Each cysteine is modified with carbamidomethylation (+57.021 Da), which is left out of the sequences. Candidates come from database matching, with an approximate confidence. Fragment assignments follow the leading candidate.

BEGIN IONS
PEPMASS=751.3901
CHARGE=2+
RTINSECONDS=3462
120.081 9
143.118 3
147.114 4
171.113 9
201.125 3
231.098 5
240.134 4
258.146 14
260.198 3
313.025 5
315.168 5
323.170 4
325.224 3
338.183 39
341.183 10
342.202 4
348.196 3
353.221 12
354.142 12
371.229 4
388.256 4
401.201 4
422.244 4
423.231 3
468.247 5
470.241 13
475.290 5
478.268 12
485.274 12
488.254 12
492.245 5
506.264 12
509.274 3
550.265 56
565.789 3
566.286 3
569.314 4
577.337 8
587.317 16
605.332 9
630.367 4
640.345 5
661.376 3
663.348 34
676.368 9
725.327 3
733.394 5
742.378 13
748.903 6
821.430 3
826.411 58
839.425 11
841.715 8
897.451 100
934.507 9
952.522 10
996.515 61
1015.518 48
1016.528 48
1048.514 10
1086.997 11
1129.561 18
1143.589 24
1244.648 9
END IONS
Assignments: 338.183 [y2]; 550.265 [y4]; 663.348 [y5]; 826.411 [y6]; 897.451 [y7]; 996.515 [y8]; 1143.589 [y9]; 171.113 [b2]; 258.146 [b3]; 506.264 [b5]; 605.332 [b6]; 676.368 [b7]; 839.425 [b8]; 952.522 [b9]; 240.134 [b3-H2O]; 341.183 [b4-H2O]; 488.254 [b5-H2O]; 587.317 [b6-H2O]; 821.430 [b8-H2O]; 934.507 [b9-H2O]; 143.118 [a2]; 478.268 [a5]; 577.337 [a6]; 348.196 [TFV internal]; 120.081 [imm F]
Top candidate: LGSTFVAYLPDYR - 99%
Chemical formula: C71H104N16O20 | Monoisotopic mass: 1500.7613 Da | Mass error: +2.9 ppm | Matched intensity: 62% | Bonds covered: 9 of 12 | Taxon: Homo sapiens | Observed mass: 1500.766 Da

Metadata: The analysed material came from Homo sapiens. Fragmentation type: HCD.